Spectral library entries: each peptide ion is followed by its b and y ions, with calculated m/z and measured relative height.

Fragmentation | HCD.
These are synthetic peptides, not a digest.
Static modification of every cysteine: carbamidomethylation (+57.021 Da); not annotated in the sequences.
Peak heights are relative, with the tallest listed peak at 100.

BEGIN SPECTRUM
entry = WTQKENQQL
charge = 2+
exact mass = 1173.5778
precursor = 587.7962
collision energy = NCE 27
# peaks
132.102 <20> y1;
260.160 <40> y2;
288.134 <83> b2;
394.190 <10> b6++;
416.193 <11> b3;
444.233 <11> y7++;
458.220 <71> b7++;
494.757 <8> y8++;
502.262 <10> y4;
522.249 <72> b8++;
673.330 <13> b5;
759.400 <45> y6;
787.373 <30> b6;
887.458 <99> y7;
915.432 <94> b7;
988.506 <100> y8
END SPECTRUM

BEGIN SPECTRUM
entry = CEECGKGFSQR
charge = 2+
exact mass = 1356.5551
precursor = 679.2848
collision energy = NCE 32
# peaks
175.119 <24> y1;
290.081 <69> b2;
390.210 <32> y3;
390.212 <32> y7++;
419.123 <31> b3;
470.227 <21> y8++;
534.748 <18> y9++;
537.278 <18> y4;
594.299 <100> y5;
599.269 <16> y10++;
722.394 <13> y6;
779.416 <54> y7;
939.447 <63> y8;
1068.489 <52> y9
END SPECTRUM

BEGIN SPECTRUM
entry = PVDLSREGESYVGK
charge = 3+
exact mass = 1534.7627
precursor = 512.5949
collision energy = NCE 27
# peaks
147.113 <4> y1;
197.128 <14> b2;
204.134 <10> y2;
303.203 <2> y3;
312.155 <5> b3;
334.690 <1> b6++;
399.211 <1> b7++;
425.239 <1> b4;
492.243 <2> b9++;
512.271 <15> b5;
535.759 <3> b10++;
553.298 <2> y5;
556.273 <5> y10++;
612.815 <11> y11++;
617.291 <2> b11++;
666.825 <1> b12++;
670.328 <100> y12++;
695.336 <1> b13++;
719.862 <42> y13++;
739.362 <1> y7;
868.405 <1> y8;
1070.511 <1> b10;
1233.575 <1> b11
END SPECTRUM

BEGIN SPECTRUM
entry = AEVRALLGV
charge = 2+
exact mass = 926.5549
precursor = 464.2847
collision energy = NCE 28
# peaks
118.086 <26> y1;
175.108 <73> y2;
201.087 <12> b2;
264.150 <1> b5++;
288.192 <9> y3;
300.155 <1> b3;
320.692 <4> b6++;
377.235 <1> b7++;
401.276 <1> y4;
405.745 <2> b8++;
456.257 <5> b4;
527.294 <7> b5;
628.414 <9> y6;
640.378 <57> b6;
727.482 <29> y7;
753.462 <100> b7;
810.483 <54> b8;
856.525 <3> y8
END SPECTRUM

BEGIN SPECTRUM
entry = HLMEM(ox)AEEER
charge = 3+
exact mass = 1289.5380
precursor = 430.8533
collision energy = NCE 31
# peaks
175.119 <100> y1;
251.150 <58> b2;
304.162 <51> y2;
329.638 <11> b5++;
382.191 <41> b3;
433.204 <80> y3;
511.233 <65> b4;
562.247 <59> y4;
633.284 <70> y5;
658.269 <20> b5;
729.306 <11> b6
END SPECTRUM

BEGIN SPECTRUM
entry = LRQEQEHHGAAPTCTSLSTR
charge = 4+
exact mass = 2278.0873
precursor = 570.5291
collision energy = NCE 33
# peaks
175.119 <6> y1;
276.167 <3> y2;
363.199 <33> y3;
396.195 <3> b10+++;
412.700 <1> y7++;
419.874 <5> b11+++;
461.230 <2> b7++;
476.283 <26> y4;
485.908 <6> b13+++;
527.294 <2> b4;
529.760 <7> b8++;
558.271 <10> b9++;
563.315 <40> y5;
593.789 <34> b10++;
629.308 <100> b11++;
664.362 <34> y6;
677.834 <1> b12++;
728.358 <10> b13++;
784.395 <5> b6;
808.373 <4> b14++;
824.393 <12> y7;
921.454 <11> b7;
1257.608 <1> b11
END SPECTRUM

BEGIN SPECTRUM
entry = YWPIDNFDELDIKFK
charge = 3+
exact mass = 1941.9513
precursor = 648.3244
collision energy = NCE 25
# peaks
147.113 <1> y1;
294.181 <2> y2;
350.150 <21> b2;
422.276 <2> y3;
504.274 <1> y8++;
535.360 <2> y4;
650.387 <2> y5;
692.343 <4> y11++;
748.885 <3> y12++;
763.471 <1> y6;
797.412 <100> y13++;
890.451 <1> y14++;
892.514 <2> y7;
1007.541 <2> y8;
1154.609 <1> y9;
1268.652 <1> y10;
1383.679 <2> y11
END SPECTRUM

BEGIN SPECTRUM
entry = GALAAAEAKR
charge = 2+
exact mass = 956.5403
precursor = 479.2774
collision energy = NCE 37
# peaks
129.066 <7> b2;
175.119 <28> y1;
242.150 <48> b3;
287.669 <7> y5++;
303.214 <4> y2;
313.187 <10> b4;
323.188 <14> y6++;
358.706 <15> y7++;
374.251 <23> y3;
384.224 <3> b5;
415.248 <5> y8++;
450.767 <1> y9++;
455.261 <1> b6;
503.294 <21> y4;
574.331 <57> y5;
584.304 <1> b7;
645.368 <100> y6;
716.405 <92> y7;
829.489 <11> y8
END SPECTRUM

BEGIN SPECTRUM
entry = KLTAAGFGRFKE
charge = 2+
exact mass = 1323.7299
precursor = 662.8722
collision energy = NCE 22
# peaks
148.060 <4> y1;
242.186 <11> b2;
276.155 <4> y2;
343.234 <6> b3;
414.271 <6> b4;
423.224 <4> y3;
485.308 <16> b5;
542.283 <20> y10++;
589.346 <100> b11++;
598.825 <32> y11++;
636.346 <10> y5;
689.398 <6> b7;
783.415 <5> y6;
840.436 <21> y7;
911.473 <13> y8;
982.510 <8> y9;
1049.589 <3> b10;
1083.558 <22> y10;
1196.642 <6> y11
END SPECTRUM

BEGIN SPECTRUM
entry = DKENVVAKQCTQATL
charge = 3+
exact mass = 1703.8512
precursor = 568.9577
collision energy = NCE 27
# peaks
132.102 <79> y1;
233.150 <100> y2;
244.129 <10> b2;
293.645 <3> b5++;
304.187 <9> y3;
343.179 <14> b6++;
373.172 <10> b3;
432.245 <3> y4;
487.215 <10> b4;
506.775 <4> b9++;
560.295 <12> y10++;
586.283 <62> b5;
586.790 <9> b10++;
637.314 <16> b11++;
685.352 <37> b6;
693.324 <4> y6;
701.343 <49> b12++;
736.862 <60> b13++;
756.389 <31> b7;
787.386 <35> b14++;
884.484 <3> b8;
1020.514 <5> y9
END SPECTRUM